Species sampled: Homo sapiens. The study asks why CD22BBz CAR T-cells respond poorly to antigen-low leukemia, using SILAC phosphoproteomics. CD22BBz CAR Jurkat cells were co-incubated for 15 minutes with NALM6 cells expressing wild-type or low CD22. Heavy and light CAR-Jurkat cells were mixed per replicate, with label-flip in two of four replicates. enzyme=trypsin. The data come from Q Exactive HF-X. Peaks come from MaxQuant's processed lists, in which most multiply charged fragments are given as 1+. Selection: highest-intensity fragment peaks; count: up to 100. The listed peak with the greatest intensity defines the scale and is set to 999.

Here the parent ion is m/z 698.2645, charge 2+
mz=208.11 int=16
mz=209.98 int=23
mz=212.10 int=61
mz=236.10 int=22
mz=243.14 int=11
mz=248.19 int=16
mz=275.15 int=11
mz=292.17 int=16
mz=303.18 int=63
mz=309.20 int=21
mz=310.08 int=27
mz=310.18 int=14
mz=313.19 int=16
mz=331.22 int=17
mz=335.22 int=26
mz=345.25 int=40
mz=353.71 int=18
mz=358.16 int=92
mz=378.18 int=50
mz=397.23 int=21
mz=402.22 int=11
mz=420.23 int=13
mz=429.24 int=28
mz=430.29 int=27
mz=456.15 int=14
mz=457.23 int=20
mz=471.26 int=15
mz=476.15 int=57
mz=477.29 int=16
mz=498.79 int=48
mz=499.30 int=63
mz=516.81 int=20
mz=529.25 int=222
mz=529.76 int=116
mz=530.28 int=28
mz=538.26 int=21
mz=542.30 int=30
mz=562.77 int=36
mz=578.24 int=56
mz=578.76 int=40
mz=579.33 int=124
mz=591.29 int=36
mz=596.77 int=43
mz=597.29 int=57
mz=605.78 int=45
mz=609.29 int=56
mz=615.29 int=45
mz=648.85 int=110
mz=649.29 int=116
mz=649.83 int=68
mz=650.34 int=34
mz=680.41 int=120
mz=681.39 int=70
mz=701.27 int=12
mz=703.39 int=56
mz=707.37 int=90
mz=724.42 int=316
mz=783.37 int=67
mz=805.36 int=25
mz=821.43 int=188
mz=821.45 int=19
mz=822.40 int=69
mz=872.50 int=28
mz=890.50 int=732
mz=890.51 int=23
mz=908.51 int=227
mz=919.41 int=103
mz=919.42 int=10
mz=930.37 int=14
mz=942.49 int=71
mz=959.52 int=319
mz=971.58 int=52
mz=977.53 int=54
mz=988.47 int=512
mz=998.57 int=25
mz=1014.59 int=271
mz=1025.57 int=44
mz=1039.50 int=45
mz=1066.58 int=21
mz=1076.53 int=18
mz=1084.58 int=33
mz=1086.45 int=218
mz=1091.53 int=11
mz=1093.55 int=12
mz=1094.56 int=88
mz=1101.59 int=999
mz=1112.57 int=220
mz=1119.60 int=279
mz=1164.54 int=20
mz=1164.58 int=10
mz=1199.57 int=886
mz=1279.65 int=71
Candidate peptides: {"AAS[Phospho]PS[Phospho]PQS[Phospho]VRR": "98%"}
Intensity explained: 19%
Bonds covered: 5 of 10
From protein: Serine/arginine repetitive matrix protein 1 (SRRM1, Q8IYB3)
Residues: 736-746
Species: Homo sapiens
Peak annotations:
m/z 212.10: b3-H3PO4
m/z 310.08: b3
m/z 331.22: y2
m/z 430.29: y3
m/z 476.15: b5-H3PO4
m/z 499.30: y4-H3PO4
m/z 578.24: y9-H3PO4(2+)
m/z 597.29: y4
m/z 649.29: precursor-H3PO4(2+)
m/z 701.27: b7-H3PO4
m/z 724.42: y6-H3PO4
m/z 805.36: y6-NH3
m/z 822.40: y6
m/z 988.47: y8-H3PO4
m/z 1086.45: y8